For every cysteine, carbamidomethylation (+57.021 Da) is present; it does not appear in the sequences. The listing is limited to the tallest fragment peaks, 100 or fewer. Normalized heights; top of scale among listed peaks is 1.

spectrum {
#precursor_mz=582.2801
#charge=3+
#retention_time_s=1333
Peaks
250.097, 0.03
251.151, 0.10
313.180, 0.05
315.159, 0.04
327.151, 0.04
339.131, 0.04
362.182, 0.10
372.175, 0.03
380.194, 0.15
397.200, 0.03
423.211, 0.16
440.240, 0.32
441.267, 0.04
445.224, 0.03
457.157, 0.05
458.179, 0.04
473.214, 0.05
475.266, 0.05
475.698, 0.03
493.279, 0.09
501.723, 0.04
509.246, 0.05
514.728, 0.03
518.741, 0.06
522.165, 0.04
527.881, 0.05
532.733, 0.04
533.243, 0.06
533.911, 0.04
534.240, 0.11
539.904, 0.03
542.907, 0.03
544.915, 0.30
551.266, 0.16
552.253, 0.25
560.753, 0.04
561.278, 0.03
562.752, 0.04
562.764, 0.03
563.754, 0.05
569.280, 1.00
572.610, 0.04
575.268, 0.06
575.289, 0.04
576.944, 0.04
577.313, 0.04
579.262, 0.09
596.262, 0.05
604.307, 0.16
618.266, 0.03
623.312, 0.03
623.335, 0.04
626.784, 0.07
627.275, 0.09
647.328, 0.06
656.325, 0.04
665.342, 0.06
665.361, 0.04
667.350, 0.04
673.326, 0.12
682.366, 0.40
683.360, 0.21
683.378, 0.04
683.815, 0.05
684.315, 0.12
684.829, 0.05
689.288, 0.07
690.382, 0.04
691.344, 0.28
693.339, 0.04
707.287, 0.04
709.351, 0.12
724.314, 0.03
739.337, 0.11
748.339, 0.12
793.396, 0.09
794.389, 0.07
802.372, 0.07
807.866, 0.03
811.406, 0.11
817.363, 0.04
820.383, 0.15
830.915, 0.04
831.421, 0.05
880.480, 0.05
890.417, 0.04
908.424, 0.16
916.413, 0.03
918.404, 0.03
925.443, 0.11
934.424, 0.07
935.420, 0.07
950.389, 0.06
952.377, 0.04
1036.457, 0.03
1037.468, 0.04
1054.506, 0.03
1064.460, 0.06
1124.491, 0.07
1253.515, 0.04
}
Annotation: [(440.240, "y3"), (569.280, "y4"), (682.366, "y5"), (811.406, "y6"), (925.443, "y7"), (1054.506, "y8"), (626.784, "y10++"), (251.151, "b2"), (380.194, "b3"), (493.279, "b4"), (604.307, "b5"), (691.344, "b6"), (820.383, "b7"), (934.424, "b8"), (423.211, "y3-NH3"), (551.266, "y4-H2O"), (552.253, "y4-NH3"), (665.342, "y5-NH3"), (793.396, "y6-H2O"), (794.389, "y6-NH3"), (397.200, "y6-H2O++"), (908.424, "y7-NH3"), (1037.468, "y8-NH3"), (518.741, "y8-H2O++"), (1124.491, "y9-NH3"), (562.752, "y9-NH3++"), (618.266, "y10-NH3++"), (739.337, "y12-NH3++"), (807.866, "y13-NH3++"), (362.182, "b3-H2O"), (475.266, "b4-H2O"), (673.326, "b6-H2O"), (802.372, "b7-H2O"), (916.413, "b8-H2O"), (372.175, "internal ELE"), (935.420, "b8 13C")]
Best hit: IHELE[Dehydrated]SENELEQHR
Probability: 75%
Runners-up: IHELES[Dehydrated]ENELEQHR - 10%
These differ only in where the modification sits.

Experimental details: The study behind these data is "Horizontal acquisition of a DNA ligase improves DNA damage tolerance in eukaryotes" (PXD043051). Sample from Adineta vaga. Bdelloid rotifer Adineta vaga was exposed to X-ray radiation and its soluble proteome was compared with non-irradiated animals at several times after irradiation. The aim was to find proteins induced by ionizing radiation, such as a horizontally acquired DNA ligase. Experimental condition: material: whole animal soluble protein extract. Digestion was done with trypsin. What were the spectra measured on? timsTOF Pro.